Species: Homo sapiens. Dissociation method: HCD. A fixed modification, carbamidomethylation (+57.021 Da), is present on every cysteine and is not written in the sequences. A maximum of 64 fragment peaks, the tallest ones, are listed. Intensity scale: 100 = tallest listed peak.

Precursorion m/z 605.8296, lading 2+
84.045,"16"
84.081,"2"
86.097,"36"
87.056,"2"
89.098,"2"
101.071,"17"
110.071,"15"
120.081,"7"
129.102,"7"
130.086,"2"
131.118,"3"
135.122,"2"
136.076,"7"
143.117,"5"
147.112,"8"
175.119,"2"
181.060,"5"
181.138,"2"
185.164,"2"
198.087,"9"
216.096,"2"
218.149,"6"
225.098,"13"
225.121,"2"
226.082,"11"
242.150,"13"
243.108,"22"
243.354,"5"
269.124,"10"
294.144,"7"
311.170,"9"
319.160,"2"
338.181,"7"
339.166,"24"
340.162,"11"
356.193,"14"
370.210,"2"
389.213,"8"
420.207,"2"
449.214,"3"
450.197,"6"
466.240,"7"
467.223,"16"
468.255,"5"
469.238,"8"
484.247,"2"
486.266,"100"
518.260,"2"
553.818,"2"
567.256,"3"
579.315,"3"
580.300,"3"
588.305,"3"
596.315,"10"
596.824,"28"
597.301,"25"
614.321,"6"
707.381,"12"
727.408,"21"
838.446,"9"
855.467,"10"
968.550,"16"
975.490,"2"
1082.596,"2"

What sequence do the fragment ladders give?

Precursor m/z 605.8296, charge 2+, neutral mass 1209.645 Da.

Beginning at water plus a proton (19.018), read the y ions from the C-terminus:
y1 147.112: +128.094 = K
y2 218.149: +71.037 = A
y4 389.213: +171.064 = tentatively G + N, order unknown
y5 486.266: +97.053 = P
y6 614.321: +128.055 = Q
y7 727.408: +113.087 = L/I
y8 855.467: +128.059 = Q
y9 968.550: +113.083 = L/I
y10 1082.596: +114.046 = N
The gap from the last y ion to the whole peptide (MH+) is 128.06, which corresponds to Q

b series, N-terminal residue first, counted from a proton (1.007):
b2 243.108: +242.101 = tentatively N + Q, order unknown
b3 356.193: +113.085 = L/I
b4 484.247: +128.054 = Q

Reading, N- to C-terminus: QNLQLQP[gap 171.064]AK (unresolved stretches are given as masses). Each L may be isoleucine.

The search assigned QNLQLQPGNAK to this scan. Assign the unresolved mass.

GN weighs 171.064, for the gap of 171.064.
Whole peptide: calculated 1209.647 Da, measured 1209.645.

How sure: confident
Interpreted peaks: {"y5": 486.266, "immonium L/I": 86.097, "precursor-H2O++": 596.824, "y6-NH3": 597.301, "b3-NH3": 339.166, "b2": 243.108, "y7": 727.408, "a1": 101.071, "immonium Q-NH3": 84.045, "b4-NH3": 467.223, "y9": 968.550, "b3": 356.193, "b2-H2O": 225.098, "int. LQ": 242.150, "b6-H2O": 707.381, "int. PGNA": 340.162, "b2-NH3": 226.082, "y8": 855.467, "int. PGN": 269.124, "y8-NH3": 838.446, "y5-NH3": 469.238, "y4": 389.213, "y1": 147.112, "y1-H2O": 129.102, "b4-H2O": 466.240, "b3-H2O": 338.181, "y2": 218.149, "y6": 614.321, "y10": 1082.596, "immonium K-NH3": 84.081, "b4": 484.247, "int. QLQ": 370.210, "immonium N": 87.056, "b9-H2O": 975.490, "y1-NH3": 130.086}